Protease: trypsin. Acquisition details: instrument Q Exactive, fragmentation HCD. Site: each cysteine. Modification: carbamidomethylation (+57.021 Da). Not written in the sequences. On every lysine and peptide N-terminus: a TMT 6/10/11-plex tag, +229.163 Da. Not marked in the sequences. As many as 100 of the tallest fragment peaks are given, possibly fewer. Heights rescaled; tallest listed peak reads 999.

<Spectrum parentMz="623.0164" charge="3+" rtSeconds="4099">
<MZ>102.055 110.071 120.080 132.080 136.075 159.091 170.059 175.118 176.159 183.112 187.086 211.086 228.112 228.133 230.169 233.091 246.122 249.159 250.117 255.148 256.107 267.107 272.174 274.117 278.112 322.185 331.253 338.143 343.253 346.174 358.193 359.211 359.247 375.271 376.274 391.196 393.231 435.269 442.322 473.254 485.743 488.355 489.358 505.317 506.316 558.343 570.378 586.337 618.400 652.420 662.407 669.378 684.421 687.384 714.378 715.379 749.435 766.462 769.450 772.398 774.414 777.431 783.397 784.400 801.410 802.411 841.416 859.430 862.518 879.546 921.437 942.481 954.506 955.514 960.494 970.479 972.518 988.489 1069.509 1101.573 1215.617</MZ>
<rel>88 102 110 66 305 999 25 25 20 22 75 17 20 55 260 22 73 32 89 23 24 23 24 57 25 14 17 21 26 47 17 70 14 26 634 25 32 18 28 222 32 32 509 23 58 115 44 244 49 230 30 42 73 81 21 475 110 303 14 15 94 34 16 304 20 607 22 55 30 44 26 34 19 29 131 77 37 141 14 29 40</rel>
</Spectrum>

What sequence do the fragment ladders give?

The precursor at m/z 623.0164 with charge 3+ has a neutral mass of 1866.027 Da.

y ladder (C-terminus first), start = water + proton (19.018):
y1 376.274: +357.256 = K(+229.16)
y2 489.358: +113.084 = L/I
y3 652.420: +163.062 = Y
y4 766.462: +114.042 = N
y5 879.546: +113.084 = L/I
Spacing between the final y ion and MH+: 987.49 = a stretch that the mass alone does not identify

b fragments, read from the N-terminus, starting with one proton (1.007):
b1 359.211: +358.204 = E with the terminal +229.16
b2 473.254: +114.043 = N
b3 586.337: +113.083 = L/I
b4 715.379: +129.042 = E
b5 802.411: +87.032 = S
b6 988.489: +186.078 = W
b7 1101.573: +113.084 = L/I
b8 1215.617: +114.044 = N
From the last b ion up to MH+ less water: 633.41 = a stretch that the mass alone does not identify

The spectrum matches ENLESWLNYLK, whose calculated mass is 1866.029 Da. The masses do not tell L from I, so that choice is not read from the ladders.

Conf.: very high, 99%
Interpreted peaks: 102.06 imm E, 136.08 imm Y, 159.09 imm W, 228.13 int. NL, 230.17 intact tag, 246.12 int. SW-CO, 250.12 int. NY-CO, 256.11 int. SW-H2O, 274.12 int. SW, 278.11 int. NY, 359.21 b1, 359.25 y1-NH3, 376.27 y1, 391.20 int. LNY, 473.25 b2, 489.36 y2, 558.34 a3, 586.34 b3, 652.42 y3, 687.38 a4, 715.38 b4, 749.44 y4-NH3, 766.46 y4, 774.41 a5, 784.40 b5-H2O, 802.41 b5, 862.52 y5-NH3, 879.55 y5, 960.49 a6, 970.48 b6-H2O, 988.49 b6, 1101.57 b7, 1215.62 b8